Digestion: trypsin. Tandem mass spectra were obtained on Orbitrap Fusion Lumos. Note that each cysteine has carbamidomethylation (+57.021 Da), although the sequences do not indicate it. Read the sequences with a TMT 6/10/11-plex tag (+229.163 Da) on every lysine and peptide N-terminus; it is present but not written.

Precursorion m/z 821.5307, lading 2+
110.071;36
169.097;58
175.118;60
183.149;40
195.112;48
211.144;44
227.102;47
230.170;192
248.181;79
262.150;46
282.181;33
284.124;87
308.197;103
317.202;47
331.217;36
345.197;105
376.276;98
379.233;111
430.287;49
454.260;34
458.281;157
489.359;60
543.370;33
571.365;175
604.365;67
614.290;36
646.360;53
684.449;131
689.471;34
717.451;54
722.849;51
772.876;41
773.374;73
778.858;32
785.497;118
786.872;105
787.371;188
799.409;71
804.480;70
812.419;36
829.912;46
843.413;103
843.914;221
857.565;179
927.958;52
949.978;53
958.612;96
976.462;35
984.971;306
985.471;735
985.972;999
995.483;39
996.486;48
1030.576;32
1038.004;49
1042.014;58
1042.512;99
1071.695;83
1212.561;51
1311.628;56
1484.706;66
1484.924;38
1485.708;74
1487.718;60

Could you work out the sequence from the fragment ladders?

The precursor has m/z 821.5307 and charge 2+, which gives a neutral mass of 1641.047 Da.

The y-ion series, read from the C-terminus, with a start of 19.018 (water plus a proton):
y1 376.276: +357.258 = K(+229.16)
y2 489.359: +113.083 = L/I
y4 689.471: +200.112 = possibly L/I + S, or T + V
y6 857.565: +168.094 = possibly A + P
y7 958.612: +101.047 = T
y8 1071.695: +113.083 = L/I
Step from the last y ion to MH+: 570.36 = a gap, not read here

Start at 1.007 (a proton) and follow the b series from the N-terminus:
b1 345.197: +344.190 = D with the terminal +229.16
b2 458.281: +113.084 = L/I
b3 571.365: +113.084 = L/I
b4 684.449: +113.084 = L/I
b5 785.497: +101.048 = T

Result: DLLLT<168.094><200.112>LK, incomplete where a mass is shown. Each L may be isoleucine.

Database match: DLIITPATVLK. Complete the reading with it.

168.094 Da is PA, whose residues add up to 168.090.
200.112 Da is TV, whose residues add up to 200.116.
Its calculated mass is 1641.048 Da, and the precursor gives 1641.047.

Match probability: 0.99
Identified fragments: 230.170 (cleaved tag) | 317.202 (a1+) | 345.197 (b1+) | 376.276 (y1+) | 430.287 (a2+) | 458.281 (b2+) | 489.359 (y2+) | 543.370 (a3+) | 571.365 (b3+) | 684.449 (b4+) | 689.471 (y4+) | 785.497 (b5+) | 857.565 (y6+) | 958.612 (y7+) | 1071.695 (y8+)